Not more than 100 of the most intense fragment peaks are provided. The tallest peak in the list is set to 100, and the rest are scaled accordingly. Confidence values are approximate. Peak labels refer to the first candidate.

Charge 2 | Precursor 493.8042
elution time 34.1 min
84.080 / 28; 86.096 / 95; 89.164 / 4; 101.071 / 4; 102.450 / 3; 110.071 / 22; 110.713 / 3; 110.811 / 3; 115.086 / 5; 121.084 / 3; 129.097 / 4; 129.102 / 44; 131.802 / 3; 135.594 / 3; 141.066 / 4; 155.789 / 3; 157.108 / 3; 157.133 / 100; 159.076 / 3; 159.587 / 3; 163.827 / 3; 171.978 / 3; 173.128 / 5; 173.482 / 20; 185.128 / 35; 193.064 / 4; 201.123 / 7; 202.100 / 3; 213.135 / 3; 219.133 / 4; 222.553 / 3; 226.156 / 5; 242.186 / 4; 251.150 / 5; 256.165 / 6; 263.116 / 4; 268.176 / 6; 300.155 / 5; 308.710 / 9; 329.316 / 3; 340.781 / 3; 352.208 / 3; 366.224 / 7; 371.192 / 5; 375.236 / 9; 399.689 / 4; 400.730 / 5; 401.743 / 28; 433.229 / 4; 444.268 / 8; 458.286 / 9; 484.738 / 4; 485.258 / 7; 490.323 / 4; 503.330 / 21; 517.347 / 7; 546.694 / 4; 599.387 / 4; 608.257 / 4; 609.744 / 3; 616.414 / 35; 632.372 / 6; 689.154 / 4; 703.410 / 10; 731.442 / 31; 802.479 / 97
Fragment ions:
- immonium K-NH3, 84.080
- immonium L/I, 86.096
- a2+, 157.133
- b2+, 185.128
- y2-H2O+, 201.123
- y2+, 219.133
- IK internal, 242.186
- b3+, 256.165
- IAD internal, 300.155
- y5++, 308.710
- y6++, 366.224
- b4+, 371.192
- y3+, 375.236
- y7++, 401.743
- y8++, 458.286
- y4+, 503.330
- y5-NH3+, 599.387
- y5+, 616.414
- y6+, 731.442
- y7+, 802.479
First choice: AIADIKRTV (prob. 99%)
Elemental formula: C43H79N13O13
Calculated mass: 985.5920 Da
Precursor error: +1.8 ppm
Protein: Symplekin (SYMPK, Q92797)
Precursor neutral mass: 985.594 Da
Residues whose order the peaks leave open: T8-V9

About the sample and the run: The origin of the sample is Homo sapiens. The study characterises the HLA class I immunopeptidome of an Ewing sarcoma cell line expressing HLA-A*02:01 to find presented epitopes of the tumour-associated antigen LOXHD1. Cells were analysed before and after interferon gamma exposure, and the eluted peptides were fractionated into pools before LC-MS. The sample: run type: fraction series; strain: SK-N-MC expressing HLA-A*02:01; material: cells; health: Ewing sarcoma; treatment: interferon gamma; dose: 100 IU/mL; time: 24 h; extract: HLA class I peptides (bb7.2 immunoprecipitation); fraction: 3. A protease was not used on the sample before the peptides were measured. Fragmentation: HCD; instrument: Orbitrap Fusion.